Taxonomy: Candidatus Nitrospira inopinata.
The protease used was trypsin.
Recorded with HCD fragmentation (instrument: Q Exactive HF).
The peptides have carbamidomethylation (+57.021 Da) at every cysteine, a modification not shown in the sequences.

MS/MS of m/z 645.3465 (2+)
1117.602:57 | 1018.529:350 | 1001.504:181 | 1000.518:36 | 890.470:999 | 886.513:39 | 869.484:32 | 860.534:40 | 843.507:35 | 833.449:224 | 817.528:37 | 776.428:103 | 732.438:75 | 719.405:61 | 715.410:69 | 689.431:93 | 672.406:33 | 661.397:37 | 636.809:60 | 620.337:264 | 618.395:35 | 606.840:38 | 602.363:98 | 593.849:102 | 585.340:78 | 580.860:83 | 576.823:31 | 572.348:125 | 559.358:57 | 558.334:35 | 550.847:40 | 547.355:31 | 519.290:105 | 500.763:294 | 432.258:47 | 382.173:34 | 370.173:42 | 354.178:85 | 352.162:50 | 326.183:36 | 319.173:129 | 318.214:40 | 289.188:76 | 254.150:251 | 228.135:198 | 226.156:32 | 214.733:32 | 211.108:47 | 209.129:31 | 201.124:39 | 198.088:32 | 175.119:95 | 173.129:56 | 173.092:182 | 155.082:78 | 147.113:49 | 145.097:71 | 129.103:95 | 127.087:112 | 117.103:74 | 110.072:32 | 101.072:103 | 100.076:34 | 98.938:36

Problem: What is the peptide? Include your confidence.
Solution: ATVQGGGVTSIGSR 99%

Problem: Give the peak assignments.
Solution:
| m/z | ion |
|---|---|
| 175.119 | y1 |
| 319.173 | y3 |
| 432.258 | y4 |
| 519.290 | y5 |
| 620.337 | y6 |
| 719.405 | y7 |
| 776.428 | y8 |
| 833.449 | y9 |
| 890.470 | y10 |
| 1018.529 | y11 |
| 1117.602 | y12 |
| 173.092 | b2 |
| 1000.518 | y11-H2O |
| 1001.504 | y11-NH3 |
| 500.763 | y11-H2O(2+) |
| 155.082 | b2-H2O |
| 254.150 | b3-H2O |
| 145.097 | a2 |
| 173.129 | int(TV-CO) |
| 201.124 | int(TV) |
| 228.135 | int(VQ) |
| 101.072 | imm. Q |

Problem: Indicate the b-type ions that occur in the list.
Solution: b2.

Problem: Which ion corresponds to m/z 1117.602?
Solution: What appears at m/z 1117.602 is y12, namely the last 12 residues (VQGGGVTSIGSR), charge 1+.

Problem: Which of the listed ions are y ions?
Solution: y1, y3, y4, y5, y6, y7, y8, y9, y10, y11 and y12.